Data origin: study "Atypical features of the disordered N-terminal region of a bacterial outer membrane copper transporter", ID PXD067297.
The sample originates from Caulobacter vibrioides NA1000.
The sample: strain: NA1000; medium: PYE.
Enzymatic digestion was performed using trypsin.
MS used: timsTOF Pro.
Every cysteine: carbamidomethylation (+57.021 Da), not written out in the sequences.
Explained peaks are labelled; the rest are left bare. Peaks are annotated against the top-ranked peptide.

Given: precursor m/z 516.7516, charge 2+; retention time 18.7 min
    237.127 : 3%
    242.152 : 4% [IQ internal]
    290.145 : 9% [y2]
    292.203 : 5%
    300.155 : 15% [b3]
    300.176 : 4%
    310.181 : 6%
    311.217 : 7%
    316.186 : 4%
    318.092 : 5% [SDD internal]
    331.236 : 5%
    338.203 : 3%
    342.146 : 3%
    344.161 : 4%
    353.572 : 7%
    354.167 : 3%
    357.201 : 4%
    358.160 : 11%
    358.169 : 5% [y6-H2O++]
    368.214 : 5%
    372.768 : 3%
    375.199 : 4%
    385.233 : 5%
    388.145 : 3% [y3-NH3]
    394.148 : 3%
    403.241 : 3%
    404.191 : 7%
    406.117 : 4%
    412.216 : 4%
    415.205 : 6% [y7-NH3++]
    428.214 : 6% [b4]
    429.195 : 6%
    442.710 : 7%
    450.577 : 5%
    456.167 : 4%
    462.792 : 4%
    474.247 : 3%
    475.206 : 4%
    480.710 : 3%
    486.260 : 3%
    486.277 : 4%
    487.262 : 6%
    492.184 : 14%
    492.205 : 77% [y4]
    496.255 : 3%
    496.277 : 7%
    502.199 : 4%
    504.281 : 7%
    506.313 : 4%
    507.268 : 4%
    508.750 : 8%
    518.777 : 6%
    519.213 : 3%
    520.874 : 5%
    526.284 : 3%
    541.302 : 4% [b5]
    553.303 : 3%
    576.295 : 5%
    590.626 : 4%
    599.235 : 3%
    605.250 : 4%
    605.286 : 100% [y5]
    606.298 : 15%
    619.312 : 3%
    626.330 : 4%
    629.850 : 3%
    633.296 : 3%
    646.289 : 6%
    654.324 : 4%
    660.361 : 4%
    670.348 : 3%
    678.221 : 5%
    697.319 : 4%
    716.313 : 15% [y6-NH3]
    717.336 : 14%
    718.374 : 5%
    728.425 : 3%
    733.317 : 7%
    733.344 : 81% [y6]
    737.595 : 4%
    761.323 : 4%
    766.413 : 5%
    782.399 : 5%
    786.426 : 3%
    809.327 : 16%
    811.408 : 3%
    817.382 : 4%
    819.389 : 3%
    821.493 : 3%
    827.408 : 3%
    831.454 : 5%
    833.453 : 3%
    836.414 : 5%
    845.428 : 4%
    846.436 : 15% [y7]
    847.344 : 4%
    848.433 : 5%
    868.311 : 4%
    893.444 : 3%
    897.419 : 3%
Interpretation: GEIQISDDR
How sure: high
Competing matches: nothing close
Modifications: none; Mass error: +0.3 ppm; Intensity explained: 45%; Bond coverage: 5 of 8; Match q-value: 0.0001; Neutral mass: 1031.489 Da